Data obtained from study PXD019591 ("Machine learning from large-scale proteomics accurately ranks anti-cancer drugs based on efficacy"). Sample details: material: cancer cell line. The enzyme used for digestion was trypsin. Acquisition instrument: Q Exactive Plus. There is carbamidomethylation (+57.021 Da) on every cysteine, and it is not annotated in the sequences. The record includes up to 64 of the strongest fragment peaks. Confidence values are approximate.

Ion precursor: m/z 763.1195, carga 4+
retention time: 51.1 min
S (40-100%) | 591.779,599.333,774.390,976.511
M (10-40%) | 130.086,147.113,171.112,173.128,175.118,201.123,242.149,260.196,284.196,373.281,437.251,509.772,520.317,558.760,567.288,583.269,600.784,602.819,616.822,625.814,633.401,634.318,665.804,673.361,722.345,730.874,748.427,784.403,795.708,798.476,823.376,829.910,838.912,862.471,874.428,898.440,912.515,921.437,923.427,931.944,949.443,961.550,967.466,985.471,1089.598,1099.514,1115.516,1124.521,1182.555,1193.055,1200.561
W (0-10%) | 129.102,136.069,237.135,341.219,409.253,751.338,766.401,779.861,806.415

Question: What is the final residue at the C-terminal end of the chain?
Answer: Arginine, i.e. R.

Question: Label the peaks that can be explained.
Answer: 175.118 y1; 599.333 y5; 558.760 y9++; 665.804 y11++; 722.345 y12++; 779.861 y13++; 823.376 y14++; 923.427 y16++; 171.112 b2; 284.196 b3; 961.550 b10; 1089.598 b11; 602.819 b12++; 967.466 b19++; 509.772 y9-H3PO4++; 567.288 y10-H3PO4++; 616.822 y11-H3PO4++; 673.361 y12-H3PO4++; 730.874 y13-H3PO4++; 774.390 y14-H3PO4++; 838.912 y15-H3PO4++; 874.428 y16-H3PO4++; 931.944 y17-H3PO4++; 1124.521 y21-H3PO4++; 1193.055 y22-H3PO4++; 242.149 internal GIA; 341.219 internal GIAV

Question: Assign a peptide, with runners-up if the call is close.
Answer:
1. LGIAVIHGEAQDAESDLVDGRHS[+79.9663]PPMVR	0.99

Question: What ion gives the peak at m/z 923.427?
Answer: The ion y16++ gives the peak at m/z 923.427; it corresponds to the last 16 residues (AESDLVDGRHSPPMVR), charge 2+.

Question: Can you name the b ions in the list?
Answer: b2, b3, b10, b11, b12 and b19.

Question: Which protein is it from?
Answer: Phosphoribosyl pyrophosphate synthase-associated protein 2 (PRPSAP2, O60256), residues 205 to 232.

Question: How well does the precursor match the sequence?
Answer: The expected m/z is 763.1195, making the error 0.0 ppm.